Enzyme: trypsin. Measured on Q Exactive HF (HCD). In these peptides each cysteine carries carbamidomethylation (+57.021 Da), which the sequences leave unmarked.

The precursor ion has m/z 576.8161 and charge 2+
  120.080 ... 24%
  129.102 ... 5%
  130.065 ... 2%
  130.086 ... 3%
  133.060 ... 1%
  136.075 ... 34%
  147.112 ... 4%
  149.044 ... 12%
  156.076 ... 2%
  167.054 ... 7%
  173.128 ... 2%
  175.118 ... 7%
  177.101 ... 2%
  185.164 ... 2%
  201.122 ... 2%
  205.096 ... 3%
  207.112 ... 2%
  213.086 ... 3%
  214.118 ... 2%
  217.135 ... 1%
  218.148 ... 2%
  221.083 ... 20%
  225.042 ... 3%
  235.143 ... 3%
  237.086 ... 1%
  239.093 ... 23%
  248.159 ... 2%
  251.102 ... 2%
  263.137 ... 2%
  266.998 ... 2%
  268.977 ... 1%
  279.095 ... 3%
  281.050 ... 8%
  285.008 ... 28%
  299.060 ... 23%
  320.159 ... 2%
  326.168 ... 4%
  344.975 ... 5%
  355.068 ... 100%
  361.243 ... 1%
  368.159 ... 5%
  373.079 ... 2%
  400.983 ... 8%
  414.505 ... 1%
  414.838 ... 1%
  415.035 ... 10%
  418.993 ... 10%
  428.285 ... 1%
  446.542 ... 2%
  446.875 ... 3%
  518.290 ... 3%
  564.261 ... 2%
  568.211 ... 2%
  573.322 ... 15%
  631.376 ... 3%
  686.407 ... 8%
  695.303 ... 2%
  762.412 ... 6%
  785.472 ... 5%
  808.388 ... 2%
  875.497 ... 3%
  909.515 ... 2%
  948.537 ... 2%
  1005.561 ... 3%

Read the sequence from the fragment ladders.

At charge 2+, a precursor m/z of 576.8161 gives a neutral mass of 1151.618 Da.

We read the y series from the C-terminus, starting from water plus a proton (19.018):
y1 147.112: +128.094 = K
y2 248.159: +101.047 = T
y3 361.243: +113.084 = L/I
y5 573.322: +212.079 = a gap that may be D + P (this step gives no order)
y6 686.407: +113.085 = L/I
y7 785.472: +99.065 = V
y8 948.537: +163.065 = Y
y9 1005.561: +57.024 = G
From the end of the y ladder to the whole peptide (MH+): 147.06 = F

Start at 1.007 (a proton) and follow the b series from the N-terminus:
b2 205.096: +204.089 = a gap that may be F + G (this step gives no order)
b3 368.159: +163.063 = Y

These steps get as far as FGYVL[212.079 Da]LTK, leaving the gaps open. L is written for L/I.

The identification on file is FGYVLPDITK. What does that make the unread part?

212.079: PD, 212.080 by calculation
Total: 1151.623 Da calculated, 1151.618 Da from the precursor.

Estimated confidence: confident
Labelled peaks: 120.080 [F immonium], 129.102 [y1-H2O], 130.086 [y1-NH3], 136.075 [Y immonium], 147.112 [y1], 177.101 [a2], 205.096 [b2], 248.159 [y2], 320.159 [int GYV], 326.168 [int LPD], 361.243 [y3], 368.159 [b3], 573.322 [y5], 686.407 [y6], 785.472 [y7], 948.537 [y8], 1005.561 [y9]